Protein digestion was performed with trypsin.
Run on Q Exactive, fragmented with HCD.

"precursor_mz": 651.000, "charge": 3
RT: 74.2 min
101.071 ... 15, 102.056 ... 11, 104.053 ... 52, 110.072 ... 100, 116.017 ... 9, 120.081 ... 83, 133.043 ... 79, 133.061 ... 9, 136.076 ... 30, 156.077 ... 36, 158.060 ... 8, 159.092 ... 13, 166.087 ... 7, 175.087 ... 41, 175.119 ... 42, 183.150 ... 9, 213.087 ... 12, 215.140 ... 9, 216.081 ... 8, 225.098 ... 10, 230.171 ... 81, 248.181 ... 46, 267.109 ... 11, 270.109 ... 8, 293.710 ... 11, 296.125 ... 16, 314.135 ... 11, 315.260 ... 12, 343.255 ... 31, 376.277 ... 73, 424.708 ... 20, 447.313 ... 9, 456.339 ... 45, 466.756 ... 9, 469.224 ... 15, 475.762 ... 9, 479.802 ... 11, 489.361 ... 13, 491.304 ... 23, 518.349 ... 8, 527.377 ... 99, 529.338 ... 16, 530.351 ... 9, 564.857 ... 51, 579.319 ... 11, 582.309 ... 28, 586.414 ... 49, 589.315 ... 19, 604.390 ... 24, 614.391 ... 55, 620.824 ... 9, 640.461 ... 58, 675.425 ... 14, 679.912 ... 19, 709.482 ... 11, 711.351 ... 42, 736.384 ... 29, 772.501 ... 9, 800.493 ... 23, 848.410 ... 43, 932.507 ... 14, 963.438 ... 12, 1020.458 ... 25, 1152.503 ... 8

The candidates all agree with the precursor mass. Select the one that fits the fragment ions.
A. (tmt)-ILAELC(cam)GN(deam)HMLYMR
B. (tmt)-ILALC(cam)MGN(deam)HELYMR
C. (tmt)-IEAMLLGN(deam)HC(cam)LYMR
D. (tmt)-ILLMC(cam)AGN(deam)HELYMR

It's B: (tmt)-ILALC(cam)MGN(deam)HELYMR. Matched b and y ion counts: 6 for A, 14 for B, 4 for C and 11 for D.

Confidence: firm
Fragment matches:
- 102.06: imm. E
- 104.05: imm. M
- 110.07: imm. H
- 133.04: imm. C(cam)
- 136.08: imm. Y
- 175.12: y1
- 230.17: whole tag
- 315.26: a1
- 343.26: b1
- 424.71: y6(2+)
- 456.34: b2
- 469.22: y3
- 527.38: b3
- 582.31: y4
- 620.82: b9(2+)
- 640.46: b4
- 711.35: y5
- 772.50: a5
- 800.49: b5
- 848.41: y6
- 963.44: y7
- 1020.46: y8